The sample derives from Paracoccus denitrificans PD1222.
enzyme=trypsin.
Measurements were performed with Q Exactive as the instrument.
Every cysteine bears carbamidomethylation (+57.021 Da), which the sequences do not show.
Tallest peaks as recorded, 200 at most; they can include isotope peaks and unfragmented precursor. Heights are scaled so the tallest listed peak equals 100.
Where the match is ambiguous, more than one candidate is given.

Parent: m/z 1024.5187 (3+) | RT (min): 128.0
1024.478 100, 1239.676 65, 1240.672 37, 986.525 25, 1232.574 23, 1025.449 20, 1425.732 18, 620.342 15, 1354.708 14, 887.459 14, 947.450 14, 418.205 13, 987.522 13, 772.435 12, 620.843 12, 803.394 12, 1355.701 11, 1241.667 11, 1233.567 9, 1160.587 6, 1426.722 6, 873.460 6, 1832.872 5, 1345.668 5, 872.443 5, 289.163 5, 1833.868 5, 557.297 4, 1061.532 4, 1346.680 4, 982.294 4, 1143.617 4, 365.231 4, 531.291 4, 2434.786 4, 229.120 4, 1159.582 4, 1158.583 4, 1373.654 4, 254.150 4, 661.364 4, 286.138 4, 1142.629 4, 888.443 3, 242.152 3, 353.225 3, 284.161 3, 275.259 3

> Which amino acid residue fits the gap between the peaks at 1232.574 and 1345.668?
The gap equals 113.094 and corresponds to leucine or isoleucine (L/I), which has a residue mass of 113.084.

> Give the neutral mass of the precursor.
A neutral mass of 3070.534 Da follows from (m/z − 1.00728) × 3.

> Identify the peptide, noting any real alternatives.
KIAEDDFGALGDISTLADPGVVDQLIENR, very high, 99%

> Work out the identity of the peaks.
y2	289.16
y3	418.21
y4	531.29
y6	772.44
y7	887.46
y8	986.53
y10	1142.63
y11	1239.68
y11++	620.34
y12	1354.71
y13	1425.73
b5	557.30
b9	947.45
b12	1232.57
b13	1345.67
b18	1832.87
internal DI	229.12
internal QL	242.15
internal PGV	254.15
internal LGD	286.14
y11++ isotope	620.84
y8 isotope	987.52
y11 isotope	1240.67
y11 2nd isotope	1241.67
b13 isotope	1346.68
y12 isotope	1355.70
b18 isotope	1833.87

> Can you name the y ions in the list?
y2, y3, y4, y6, y7, y8, y10, y11, y12 and y13.

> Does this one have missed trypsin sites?
missed=1; after K1.

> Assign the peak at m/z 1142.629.
The ion observed at m/z 1142.629 is y10. It represents the last 10 residues (GVVDQLIENR), charge 1+.